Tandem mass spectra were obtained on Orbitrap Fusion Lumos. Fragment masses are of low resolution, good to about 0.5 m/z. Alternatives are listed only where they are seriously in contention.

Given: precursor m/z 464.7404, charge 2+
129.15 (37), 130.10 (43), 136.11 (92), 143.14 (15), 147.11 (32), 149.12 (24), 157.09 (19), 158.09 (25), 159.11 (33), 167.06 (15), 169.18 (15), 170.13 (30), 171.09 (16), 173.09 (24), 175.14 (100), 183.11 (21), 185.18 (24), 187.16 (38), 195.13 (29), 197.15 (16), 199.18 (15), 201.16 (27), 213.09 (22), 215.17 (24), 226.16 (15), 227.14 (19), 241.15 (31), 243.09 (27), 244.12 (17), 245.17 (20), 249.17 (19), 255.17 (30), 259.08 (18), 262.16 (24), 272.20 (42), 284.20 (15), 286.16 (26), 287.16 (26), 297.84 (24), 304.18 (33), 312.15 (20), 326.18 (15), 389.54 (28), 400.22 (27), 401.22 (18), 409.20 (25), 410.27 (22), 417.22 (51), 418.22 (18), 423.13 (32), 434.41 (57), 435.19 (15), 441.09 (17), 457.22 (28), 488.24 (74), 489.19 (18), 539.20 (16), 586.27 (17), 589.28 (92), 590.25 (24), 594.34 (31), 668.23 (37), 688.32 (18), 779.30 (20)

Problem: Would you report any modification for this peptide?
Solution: Yes: cyclisation to pyroglutamate on the N-terminus.

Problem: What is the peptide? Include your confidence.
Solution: [-17.0265]-QEVTALER, probability 99%

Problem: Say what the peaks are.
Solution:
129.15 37 unassigned
130.10 43 unassigned
136.11 92 unassigned
143.14 15 unassigned
147.11 32 unassigned
149.12 24 unassigned
157.09 19 y1-H2O
158.09 25 y1-NH3
159.11 33 unassigned
167.06 15 unassigned
169.18 15 unassigned
170.13 30 unassigned
171.09 16 unassigned
173.09 24 unassigned
175.14 100 y1
183.11 21 unassigned
185.18 24 unassigned
187.16 38 unassigned
195.13 29 unassigned
197.15 16 unassigned
199.18 15 unassigned
201.16 27 unassigned
213.09 22 a2
215.17 24 unassigned
226.16 15 unassigned
227.14 19 unassigned
241.15 31 b2
243.09 27 unassigned
244.12 17 unassigned
245.17 20 unassigned
249.17 19 unassigned
255.17 30 unassigned
259.08 18 unassigned
262.16 24 unassigned
272.20 42 unassigned
284.20 15 unassigned
286.16 26 y2-H2O or y5-H2O²⁺
287.16 26 unassigned
297.84 24 unassigned
304.18 33 y2
312.15 20 a3
326.18 15 unassigned
389.54 28 unassigned
400.22 27 y3-NH3 or y7-H2O²⁺
401.22 18 unassigned
409.20 25 y7²⁺
410.27 22 unassigned
417.22 51 y3
418.22 18 y3 13C
423.13 32 unassigned
434.41 57 unassigned
435.19 15 unassigned
441.09 17 unassigned
457.22 28 unassigned
488.24 74 y4
489.19 18 y4 13C
539.20 16 unassigned
586.27 17 unassigned
589.28 92 y5
590.25 24 y5 13C
594.34 31 unassigned
668.23 37 unassigned
688.32 18 y6
779.30 20 unassigned

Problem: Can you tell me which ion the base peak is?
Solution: m/z 175.14 is identified as y1, representing the last residue (R), charge 1+.